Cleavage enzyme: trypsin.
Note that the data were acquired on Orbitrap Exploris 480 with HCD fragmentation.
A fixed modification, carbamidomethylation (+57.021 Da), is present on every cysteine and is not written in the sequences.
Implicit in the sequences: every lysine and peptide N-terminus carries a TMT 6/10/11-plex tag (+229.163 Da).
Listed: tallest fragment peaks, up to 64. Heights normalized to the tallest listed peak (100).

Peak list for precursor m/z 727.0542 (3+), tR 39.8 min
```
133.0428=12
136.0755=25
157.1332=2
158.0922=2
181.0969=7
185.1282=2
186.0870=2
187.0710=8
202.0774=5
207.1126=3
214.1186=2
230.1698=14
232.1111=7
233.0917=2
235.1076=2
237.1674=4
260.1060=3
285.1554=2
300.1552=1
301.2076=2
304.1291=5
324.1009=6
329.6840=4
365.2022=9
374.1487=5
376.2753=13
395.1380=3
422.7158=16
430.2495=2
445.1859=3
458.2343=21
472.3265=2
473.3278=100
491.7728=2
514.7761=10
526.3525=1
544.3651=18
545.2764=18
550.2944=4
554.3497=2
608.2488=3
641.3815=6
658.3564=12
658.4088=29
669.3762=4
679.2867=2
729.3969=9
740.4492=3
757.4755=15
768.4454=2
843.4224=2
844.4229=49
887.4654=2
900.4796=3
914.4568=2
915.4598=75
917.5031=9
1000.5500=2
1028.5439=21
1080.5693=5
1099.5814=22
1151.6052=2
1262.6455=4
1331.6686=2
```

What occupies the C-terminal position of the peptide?
Lysine (K)

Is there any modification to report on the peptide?
No modification to report.

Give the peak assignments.
133.0428 [imm. C(cam)] | 136.0755 [imm. Y] | 157.1332 [int IA-CO] | 158.0922 [int NA-CO] | 185.1282 [int IA] | 186.0870 [int NA] | 187.0710 [int AD] | 207.1126 [int AY-CO] | 214.1186 [int VN] | 230.1698 [cleaved tag] | 232.1111 [int CV-CO] | 235.1076 [int AY] | 237.1674 [y(2)++] | 260.1060 [int CV] | 285.1554 [int VNA] | 300.1552 [int DIA] | 301.2076 [b(1)] | 324.1009 [int YC] | 374.1487 [int CVN] | 376.2753 [y(1)] | 395.1380 [int AYC] | 430.2495 [b(2)] | 445.1859 [int CVNA] | 473.3278 [y(2)] | 526.3525 [y(3)-H2O] | 544.3651 [y(3)] | 545.2764 [b(3)] | 641.3815 [y(4)-NH3] | 658.3564 [b(4)] | 658.4088 [y(4)] | 729.3969 [b(5)] | 740.4492 [y(5)-NH3] | 757.4755 [y(5)] | 844.4229 [b(6)] | 887.4654 [a(7)] | 900.4796 [y(6)-NH3] | 915.4598 [b(7)] | 917.5031 [y(6)] | 1000.5500 [a(8)] | 1028.5439 [b(8)] | 1080.5693 [y(7)] | 1099.5814 [b(9)] | 1151.6052 [y(8)] | 1262.6455 [b(10)]

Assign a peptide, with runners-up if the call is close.
AEDIADAIAYCVNAPK, probability 0.99

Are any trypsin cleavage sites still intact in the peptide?
Count: 0.

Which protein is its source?
SDR family NAD(P)-dependent oxidoreductase (EU348_19190, A0A411DS69, Chryseobacterium indologenes), residues 211 to 226 (other genes whose proteins hold it: 1).

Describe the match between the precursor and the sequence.
The computed m/z is 727.0538; the error is therefore +0.5 ppm.